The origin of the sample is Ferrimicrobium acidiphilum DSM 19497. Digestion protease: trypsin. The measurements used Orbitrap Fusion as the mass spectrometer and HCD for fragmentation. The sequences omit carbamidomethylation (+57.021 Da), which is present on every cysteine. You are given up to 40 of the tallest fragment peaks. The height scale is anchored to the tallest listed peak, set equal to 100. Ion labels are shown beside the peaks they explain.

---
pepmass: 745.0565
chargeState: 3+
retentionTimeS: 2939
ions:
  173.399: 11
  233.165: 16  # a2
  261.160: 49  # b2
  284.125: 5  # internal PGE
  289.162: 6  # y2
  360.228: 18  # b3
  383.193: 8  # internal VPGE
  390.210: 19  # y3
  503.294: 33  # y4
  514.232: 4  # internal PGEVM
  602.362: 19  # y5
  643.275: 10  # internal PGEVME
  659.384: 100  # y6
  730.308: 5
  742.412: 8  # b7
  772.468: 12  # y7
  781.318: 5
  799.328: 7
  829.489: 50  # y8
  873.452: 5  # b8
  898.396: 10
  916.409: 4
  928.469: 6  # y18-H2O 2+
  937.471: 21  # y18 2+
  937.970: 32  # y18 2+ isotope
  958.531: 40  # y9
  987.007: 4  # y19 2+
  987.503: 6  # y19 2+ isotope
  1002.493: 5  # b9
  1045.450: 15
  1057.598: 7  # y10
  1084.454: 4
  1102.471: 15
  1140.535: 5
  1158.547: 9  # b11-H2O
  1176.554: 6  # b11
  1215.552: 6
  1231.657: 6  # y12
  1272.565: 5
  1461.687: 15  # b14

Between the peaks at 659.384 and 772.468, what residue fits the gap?
The gap comes to 113.084. The residue that fits is leucine or isoleucine (L/I), residue mass 113.084.

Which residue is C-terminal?
Residue: arginine (R).

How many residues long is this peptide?
21 residues.

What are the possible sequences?
- FLVPGEVMESSVEGIGVLTNR (99%)

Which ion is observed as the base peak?
mz=659.384; ion=y6; description=the last 6 residues (GVLTNR), charge 1+

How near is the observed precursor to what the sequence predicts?
We calculate m/z 745.0559, so the error is +0.7 ppm.